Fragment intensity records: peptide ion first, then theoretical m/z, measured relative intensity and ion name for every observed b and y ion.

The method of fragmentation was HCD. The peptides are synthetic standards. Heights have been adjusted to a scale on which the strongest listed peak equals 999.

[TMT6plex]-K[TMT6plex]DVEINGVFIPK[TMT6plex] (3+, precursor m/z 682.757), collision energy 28
237.168 = 80 = y2^2+
293.710 = 20 = y3^2+
351.731 = 160 = b2^2+
376.276 = 70 = y1
401.265 = 30 = b3^2+
465.787 = 180 = b4^2+
473.328 = 999 = y2
522.329 = 130 = b5^2+
579.350 = 230 = b6^2+
586.413 = 130 = y3
587.428 = 40 = b1
607.861 = 410 = b7^2+
657.395 = 829 = b8^2+
702.455 = 10 = b2
730.422 = 60 = y11^2+
730.929 = 589 = b9^2+
733.481 = 280 = y4
787.471 = 330 = b10^2+
832.549 = 20 = y5
889.571 = 40 = y6
930.566 = 20 = b4
1003.614 = 20 = y7
1043.650 = 10 = b5
1116.698 = 10 = y8
1313.783 = 10 = b8
1344.809 = 10 = y10

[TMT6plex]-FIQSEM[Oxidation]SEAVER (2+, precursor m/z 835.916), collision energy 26
175.119 = 959 = y1
304.162 = 130 = y2
377.239 = 999 = b1
403.230 = 70 = y3
474.267 = 699 = y4
490.323 = 839 = b2
603.310 = 120 = y5
618.381 = 599 = b3
690.342 = 150 = y6
705.413 = 140 = b4
834.456 = 480 = b5
981.491 = 140 = b6
1053.452 = 380 = y9
1068.523 = 60 = b7
1181.510 = 480 = y10
1197.566 = 400 = b8
1294.594 = 589 = y11
1367.671 = 180 = b10
1496.714 = 470 = b11

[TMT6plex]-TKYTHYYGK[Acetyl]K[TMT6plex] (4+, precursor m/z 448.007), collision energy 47
273.694 = 20 = y2^2+
362.216 = 10 = b4^2+
376.276 = 999 = y1
430.745 = 70 = b5^2+
459.313 = 220 = b2
512.277 = 20 = b6^2+
546.381 = 50 = y2
603.403 = 110 = y3
622.376 = 130 = b3
723.424 = 110 = b4
766.466 = 90 = y4
860.483 = 10 = b5
929.529 = 40 = y5

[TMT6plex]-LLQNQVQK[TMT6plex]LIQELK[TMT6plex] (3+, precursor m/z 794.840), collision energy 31
343.254 = 333 = b1
376.276 = 333 = y1
456.338 = 166 = b2
489.360 = 333 = y2
618.402 = 333 = y3
705.945 = 666 = b8^2+
729.476 = 333 = y8^2+
746.461 = 666 = y4
762.487 = 999 = b9^2+
779.011 = 166 = y9^2+
819.029 = 833 = b10^2+
859.545 = 500 = y5
883.059 = 333 = b11^2+
900.061 = 333 = y11^2+
925.567 = 166 = b6
947.580 = 666 = b12^2+
964.091 = 333 = y12^2+
972.629 = 166 = y6
1004.122 = 333 = b13^2+
1020.633 = 666 = y13^2+

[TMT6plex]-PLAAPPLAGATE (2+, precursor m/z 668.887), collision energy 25
148.060 = 83 = y1
249.108 = 833 = y2
320.145 = 59 = y3
377.167 = 59 = y4
440.307 = 36 = b2
448.204 = 131 = y5
511.344 = 119 = b3
582.381 = 999 = b4
658.341 = 12 = y7
679.434 = 59 = b5
755.393 = 226 = y8
826.430 = 12 = y9
889.571 = 297 = b7
960.608 = 297 = b8
1017.629 = 155 = b9
1088.667 = 357 = b10

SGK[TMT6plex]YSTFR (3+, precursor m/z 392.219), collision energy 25
145.061 = 360 = b2
175.119 = 210 = y1
251.663 = 170 = b3^2+
255.637 = 10 = y4^2+
322.187 = 110 = y2
337.169 = 40 = y5^2+
376.711 = 50 = b5^2+
423.235 = 480 = y3
502.319 = 999 = b3
510.267 = 939 = y4
515.798 = 360 = y6^2+
544.309 = 260 = y7^2+
665.382 = 40 = b4
673.330 = 450 = y5

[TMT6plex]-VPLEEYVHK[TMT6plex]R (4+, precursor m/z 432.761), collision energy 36
175.119 = 120 = y1
266.692 = 20 = y2^2+
311.194 = 10 = y5^3+
329.239 = 999 = b1
335.222 = 120 = y3^2+
384.756 = 100 = y4^2+
426.291 = 60 = b2
466.287 = 230 = y5^2+
530.809 = 310 = y6^2+
532.377 = 10 = y2
539.375 = 200 = b3
595.330 = 250 = y7^2+
651.872 = 30 = y8^2+
668.418 = 60 = b4
669.436 = 30 = y3
777.458 = 10 = b9^2+
797.461 = 20 = b5

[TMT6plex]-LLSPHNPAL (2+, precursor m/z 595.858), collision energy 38
132.102 = 20 = y1
203.139 = 70 = y2
300.192 = 430 = y3
343.254 = 210 = b1
389.245 = 799 = b5^2+
414.235 = 50 = y4
446.266 = 919 = b6^2+
456.338 = 250 = b2
494.793 = 200 = b7^2+
530.311 = 50 = b8^2+
543.370 = 999 = b3
640.423 = 100 = b4
777.482 = 270 = b5
891.525 = 190 = b6